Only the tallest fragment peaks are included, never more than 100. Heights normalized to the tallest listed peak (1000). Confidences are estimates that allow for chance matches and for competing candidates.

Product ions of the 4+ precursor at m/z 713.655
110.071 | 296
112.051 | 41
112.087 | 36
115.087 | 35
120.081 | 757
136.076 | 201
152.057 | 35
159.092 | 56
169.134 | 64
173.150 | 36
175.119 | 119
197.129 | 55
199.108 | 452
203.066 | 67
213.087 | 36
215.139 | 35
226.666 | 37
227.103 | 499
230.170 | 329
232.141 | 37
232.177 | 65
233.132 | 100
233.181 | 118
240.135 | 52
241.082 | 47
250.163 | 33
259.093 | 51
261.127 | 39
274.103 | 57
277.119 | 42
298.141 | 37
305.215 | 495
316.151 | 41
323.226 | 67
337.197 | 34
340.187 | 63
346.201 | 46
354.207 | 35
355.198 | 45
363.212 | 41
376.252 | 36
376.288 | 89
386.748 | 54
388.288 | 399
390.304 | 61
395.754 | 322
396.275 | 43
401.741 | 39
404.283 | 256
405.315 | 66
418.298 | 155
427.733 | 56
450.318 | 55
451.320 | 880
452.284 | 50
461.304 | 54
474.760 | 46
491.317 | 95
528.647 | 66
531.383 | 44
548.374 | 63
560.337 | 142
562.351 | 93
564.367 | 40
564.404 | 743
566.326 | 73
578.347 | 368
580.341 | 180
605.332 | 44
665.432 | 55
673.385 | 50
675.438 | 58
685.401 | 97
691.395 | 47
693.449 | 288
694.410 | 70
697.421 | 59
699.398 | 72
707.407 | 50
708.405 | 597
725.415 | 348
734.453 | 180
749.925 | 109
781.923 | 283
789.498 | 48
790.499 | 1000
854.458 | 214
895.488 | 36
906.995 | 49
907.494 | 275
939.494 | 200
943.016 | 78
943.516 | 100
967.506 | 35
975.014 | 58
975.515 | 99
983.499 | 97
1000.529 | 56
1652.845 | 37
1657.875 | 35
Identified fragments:
m/z 451.320: y1 +K[TMTpro]
m/z 564.404: y2 +L
m/z 693.449: y3 +E
m/z 790.499: y4 +P
m/z 395.754: y4 2+
m/z 404.283: b1 +[TMTpro]-V
m/z 491.317: b2 +S
m/z 578.347: b3 +S
m/z 725.415: b4 +F
m/z 854.458: b5 +E
m/z 983.499: b6 +E
m/z 708.405: b7 2+ +K[TMTpro]
m/z 781.923: b8 2+ +M[Oxidation]
m/z 939.494: b11 2+ +ISD
m/z 975.014: b12 2+ +A
m/z 675.438: y3-H2O
m/z 386.748: y4-H2O 2+
m/z 560.337: b3-H2O
m/z 707.407: b4-H2O
m/z 699.398: b7-H2O 2+
m/z 376.288: a1
m/z 697.421: a4
m/z 199.108: int(PE-CO)
m/z 203.066: int(SD)
m/z 227.103: int(PE)
m/z 233.132: int(M[Oxidation]I-CO)
m/z 241.082: int(EE-H2O)
m/z 259.093: int(EE)
m/z 261.127: int(M[Oxidation]I)
m/z 274.103: int(SDA)
m/z 277.119: int(FE)
m/z 298.141: int(ISD-H2O)
m/z 316.151: int(ISD)
m/z 340.187: int(IPE)
m/z 562.351: int(EK[TMTpro])
m/z 580.341: int(K[TMTpro]M[Oxidation])
m/z 673.385: int(EEK[TMTpro]-H2O)
m/z 691.395: int(EEK[TMTpro])
m/z 120.081: Imm-F
m/z 305.215: tag ion
m/z 975.515: b12 2+ isotope
Peptide call: [TMTpro]-VSSFEEK[TMTpro]M[Oxidation]ISDAIPELK[TMTpro] (very strong)
Modifications: a TMTpro tag on the N-terminus, a TMTpro tag on K7, oxidation on M8 and a TMTpro tag on K17
Formula: C109[13C]21H214N22[15N]6O39S
Matched intensity: 67%
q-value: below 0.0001
Protein: Malate dehydrogenase, mitochondrial (MDH2, P40926)
Neutral mass: 2850.591 Da
Order not fixed by the main ion series: I9-D11

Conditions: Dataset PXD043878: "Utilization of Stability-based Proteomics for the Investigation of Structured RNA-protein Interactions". Biological source: Homo sapiens. LNCaP nuclear lysates treated with RNA ligands; SPROX, TPP or triple helix pulldown; iFASP digestion, TMT 16-plex labelling, offline C18 cleanup; LC-MS/MS on Orbitrap Exploris 480. Sample details: strain: LNCaP; material: nuclear lysate. The protease here was trypsin. Fragmentation was carried out by HCD, with Orbitrap Exploris 480 as the instrument.